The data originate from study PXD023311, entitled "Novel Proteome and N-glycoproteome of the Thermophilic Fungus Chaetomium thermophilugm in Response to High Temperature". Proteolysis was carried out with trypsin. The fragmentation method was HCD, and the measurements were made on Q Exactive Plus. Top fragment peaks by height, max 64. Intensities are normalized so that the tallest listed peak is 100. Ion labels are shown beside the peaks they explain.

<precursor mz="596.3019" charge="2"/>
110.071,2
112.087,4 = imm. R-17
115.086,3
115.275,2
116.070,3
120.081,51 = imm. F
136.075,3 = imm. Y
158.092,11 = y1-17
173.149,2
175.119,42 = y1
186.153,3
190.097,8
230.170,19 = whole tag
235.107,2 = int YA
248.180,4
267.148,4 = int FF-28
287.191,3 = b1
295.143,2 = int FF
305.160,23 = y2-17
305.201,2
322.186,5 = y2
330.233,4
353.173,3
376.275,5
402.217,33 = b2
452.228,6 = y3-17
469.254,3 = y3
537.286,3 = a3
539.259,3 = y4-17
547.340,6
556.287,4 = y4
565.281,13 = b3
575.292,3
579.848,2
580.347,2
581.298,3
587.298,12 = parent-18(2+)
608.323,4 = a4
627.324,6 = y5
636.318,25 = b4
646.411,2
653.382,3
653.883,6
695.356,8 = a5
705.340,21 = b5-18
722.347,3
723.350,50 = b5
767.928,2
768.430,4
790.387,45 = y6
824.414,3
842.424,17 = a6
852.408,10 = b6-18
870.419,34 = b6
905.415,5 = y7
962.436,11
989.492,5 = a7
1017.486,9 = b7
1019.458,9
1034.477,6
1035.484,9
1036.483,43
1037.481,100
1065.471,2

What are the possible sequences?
{"[TMT6plex]-GDYASFFR": 0.99}